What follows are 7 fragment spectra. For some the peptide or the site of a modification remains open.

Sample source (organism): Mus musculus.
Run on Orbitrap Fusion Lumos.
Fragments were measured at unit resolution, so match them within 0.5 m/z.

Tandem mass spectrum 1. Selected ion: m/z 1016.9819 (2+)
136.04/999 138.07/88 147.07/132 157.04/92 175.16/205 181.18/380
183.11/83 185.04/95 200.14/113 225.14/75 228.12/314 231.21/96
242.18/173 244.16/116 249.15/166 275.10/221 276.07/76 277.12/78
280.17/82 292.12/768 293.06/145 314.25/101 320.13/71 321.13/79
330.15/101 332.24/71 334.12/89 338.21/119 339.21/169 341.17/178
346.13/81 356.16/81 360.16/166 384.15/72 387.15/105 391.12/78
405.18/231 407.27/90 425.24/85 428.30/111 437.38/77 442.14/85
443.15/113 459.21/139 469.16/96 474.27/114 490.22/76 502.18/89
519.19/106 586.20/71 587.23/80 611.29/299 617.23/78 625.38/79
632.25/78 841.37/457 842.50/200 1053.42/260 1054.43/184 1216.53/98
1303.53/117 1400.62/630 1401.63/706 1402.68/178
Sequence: unidentified

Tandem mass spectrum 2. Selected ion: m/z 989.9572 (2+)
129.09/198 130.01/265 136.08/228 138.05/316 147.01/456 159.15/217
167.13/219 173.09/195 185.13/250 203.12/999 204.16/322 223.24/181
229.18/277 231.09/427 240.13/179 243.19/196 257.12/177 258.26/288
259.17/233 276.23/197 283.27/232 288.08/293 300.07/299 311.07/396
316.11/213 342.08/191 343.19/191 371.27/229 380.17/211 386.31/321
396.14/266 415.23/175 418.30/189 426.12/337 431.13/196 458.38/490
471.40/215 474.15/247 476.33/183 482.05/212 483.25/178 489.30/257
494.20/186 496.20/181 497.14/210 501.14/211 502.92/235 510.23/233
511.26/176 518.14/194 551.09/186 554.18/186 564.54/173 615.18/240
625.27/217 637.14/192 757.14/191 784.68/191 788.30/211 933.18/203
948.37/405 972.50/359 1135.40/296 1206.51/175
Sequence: unassigned

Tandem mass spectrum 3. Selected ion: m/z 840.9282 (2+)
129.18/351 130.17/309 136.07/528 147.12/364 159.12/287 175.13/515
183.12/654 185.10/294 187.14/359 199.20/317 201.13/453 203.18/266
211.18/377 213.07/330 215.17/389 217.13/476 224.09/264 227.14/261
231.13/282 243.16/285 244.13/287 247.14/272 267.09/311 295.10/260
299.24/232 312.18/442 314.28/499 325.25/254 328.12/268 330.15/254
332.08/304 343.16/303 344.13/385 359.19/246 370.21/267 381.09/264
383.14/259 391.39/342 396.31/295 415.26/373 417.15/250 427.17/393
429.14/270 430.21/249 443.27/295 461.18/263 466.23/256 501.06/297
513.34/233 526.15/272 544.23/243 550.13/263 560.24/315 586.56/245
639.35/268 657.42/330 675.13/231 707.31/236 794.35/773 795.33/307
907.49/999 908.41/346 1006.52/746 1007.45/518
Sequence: ETDDTLVLSFVGQTR, probability 90%
Explained peaks: 175.13 (y1); 560.24 (y5); 707.31 (y6); 794.35 (y7); 907.49 (y8); 1006.52 (y9); 231.13 (b2); 675.13 (b6); 213.07 (b2-H2O); 328.12 (b3-H2O); 544.23 (b5-H2O); 203.18 (a2); 461.18 (y4 or b4); 795.33 (y7 isotope); 908.41 (y8 isotope); 1007.45 (y9 isotope)

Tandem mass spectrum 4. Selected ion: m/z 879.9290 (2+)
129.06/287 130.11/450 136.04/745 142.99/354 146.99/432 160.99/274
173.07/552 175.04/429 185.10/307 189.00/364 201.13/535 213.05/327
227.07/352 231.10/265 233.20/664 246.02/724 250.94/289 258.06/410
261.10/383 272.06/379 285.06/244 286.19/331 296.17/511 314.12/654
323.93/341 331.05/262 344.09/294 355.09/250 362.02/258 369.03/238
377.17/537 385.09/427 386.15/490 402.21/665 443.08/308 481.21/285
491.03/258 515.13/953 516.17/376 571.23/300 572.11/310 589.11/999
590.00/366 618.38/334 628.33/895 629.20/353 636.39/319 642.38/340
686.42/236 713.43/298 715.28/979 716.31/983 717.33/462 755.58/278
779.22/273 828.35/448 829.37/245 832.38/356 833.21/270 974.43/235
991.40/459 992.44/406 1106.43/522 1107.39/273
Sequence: [+42.0106]-QEDCLY[+79.9663]KQLLRAR via the M+1 peak, probability 50%; QEDCLY[+79.9663]K[+42.0106]QLLRAR via the M+1 peak, probability 15%; anything else, probability 35%
Positional isomers that this scan does not fully resolve.
Explained peaks under the best match: 175.04 (y1); 246.02 (y2); 402.21 (y3); 515.13 (y4); 628.33 (y5); 142.99 (a1); 272.06 (a2); 516.17 (y4 isotope); 629.20 (y5 isotope)

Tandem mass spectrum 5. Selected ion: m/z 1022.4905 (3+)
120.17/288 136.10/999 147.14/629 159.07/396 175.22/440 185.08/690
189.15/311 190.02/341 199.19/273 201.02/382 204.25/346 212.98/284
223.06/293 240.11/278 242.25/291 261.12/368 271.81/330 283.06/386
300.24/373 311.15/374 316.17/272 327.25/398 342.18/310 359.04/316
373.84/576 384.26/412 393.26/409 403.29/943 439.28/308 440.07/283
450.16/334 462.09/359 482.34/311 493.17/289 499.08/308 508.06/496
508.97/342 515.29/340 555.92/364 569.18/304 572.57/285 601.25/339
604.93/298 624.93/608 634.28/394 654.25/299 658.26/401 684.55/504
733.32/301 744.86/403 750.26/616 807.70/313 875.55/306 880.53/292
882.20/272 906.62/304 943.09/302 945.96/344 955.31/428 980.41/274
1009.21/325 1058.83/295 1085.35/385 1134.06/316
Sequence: no confident match

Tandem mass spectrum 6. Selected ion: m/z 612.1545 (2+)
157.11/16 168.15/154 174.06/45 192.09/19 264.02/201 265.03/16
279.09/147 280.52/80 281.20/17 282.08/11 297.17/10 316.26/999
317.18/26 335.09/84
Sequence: no reliable match

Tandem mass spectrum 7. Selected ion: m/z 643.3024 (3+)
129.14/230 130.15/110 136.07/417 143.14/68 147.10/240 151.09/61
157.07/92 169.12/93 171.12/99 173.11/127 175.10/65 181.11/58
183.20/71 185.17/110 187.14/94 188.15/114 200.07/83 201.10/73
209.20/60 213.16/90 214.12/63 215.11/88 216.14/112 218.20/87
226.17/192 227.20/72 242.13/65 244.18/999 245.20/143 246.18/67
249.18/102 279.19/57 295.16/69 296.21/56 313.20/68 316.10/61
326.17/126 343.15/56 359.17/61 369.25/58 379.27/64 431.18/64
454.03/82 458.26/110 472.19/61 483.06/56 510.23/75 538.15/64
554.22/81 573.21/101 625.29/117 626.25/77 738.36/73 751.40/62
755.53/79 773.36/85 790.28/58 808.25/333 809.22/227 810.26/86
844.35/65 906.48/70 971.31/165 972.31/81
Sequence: NRPGPQTRS[+79.9663]DLLLS[+79.9663]GR via the M+1 peak, probability 65%; NRPGPQT[+79.9663]RSDLLLS[+79.9663]GR via the M+1 peak, probability 10%; EDVDKMENSEMIKTMK, probability 5%; anything else, probability 20%
Explained peaks under the best match: 175.10 (y1); 200.07 (y3++); 625.29 (y5); 313.20 (y5++); 738.36 (y6); 136.07 (b2++); 213.16 (b4++); 751.40 (b7); 157.07 (y1-H2O); 215.11 (y2-NH3); 151.09 (y3-H3PO4++); 755.53 (y7-H3PO4)